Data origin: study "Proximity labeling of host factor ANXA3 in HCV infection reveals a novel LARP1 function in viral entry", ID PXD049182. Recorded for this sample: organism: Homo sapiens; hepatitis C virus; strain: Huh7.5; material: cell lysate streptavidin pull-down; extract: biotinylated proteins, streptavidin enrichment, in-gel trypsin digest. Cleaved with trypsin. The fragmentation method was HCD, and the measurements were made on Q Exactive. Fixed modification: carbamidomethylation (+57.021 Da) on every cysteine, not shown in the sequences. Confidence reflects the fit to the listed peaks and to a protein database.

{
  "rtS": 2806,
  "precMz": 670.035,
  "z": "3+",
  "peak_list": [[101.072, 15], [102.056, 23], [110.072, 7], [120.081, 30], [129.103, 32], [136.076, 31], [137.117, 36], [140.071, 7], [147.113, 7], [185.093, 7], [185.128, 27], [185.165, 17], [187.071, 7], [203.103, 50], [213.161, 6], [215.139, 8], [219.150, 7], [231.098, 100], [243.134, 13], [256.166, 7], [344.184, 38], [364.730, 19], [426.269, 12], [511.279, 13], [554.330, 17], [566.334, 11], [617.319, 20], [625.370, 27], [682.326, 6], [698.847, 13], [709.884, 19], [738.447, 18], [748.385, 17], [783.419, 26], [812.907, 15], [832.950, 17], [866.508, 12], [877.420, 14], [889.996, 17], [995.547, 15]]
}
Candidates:
* TEIVFTGEK[Label:13C(6)15N(2)]EQLAQAVAR[Label:13C(6)15N(4)]: high, 99%
Calculated monoisotopic mass: 2007.0756 Da; Bond coverage: 14 of 17; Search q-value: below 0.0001; Protein: Vigilin (HDLBP, Q00341); Residues: 266-283; Observed mass: 2007.083 Da
Fragment annotation:
b2 231.098
a2 203.103
b3 344.184
F immonium 120.081
y6 625.370
y1 185.128
y14++ 783.419
E immonium 102.056
y13++ 709.884
y7 738.447
y5 554.330
y15++ 832.950
b7 748.385
internal IV-CO 185.165
Q immonium 101.072
y9 995.547
b8 877.420
internal EI 243.134
y4 426.269
y8 866.508
y10++ 566.334
internal EI-CO 215.139
y2 256.166
internal GE 187.071
internal IV 213.161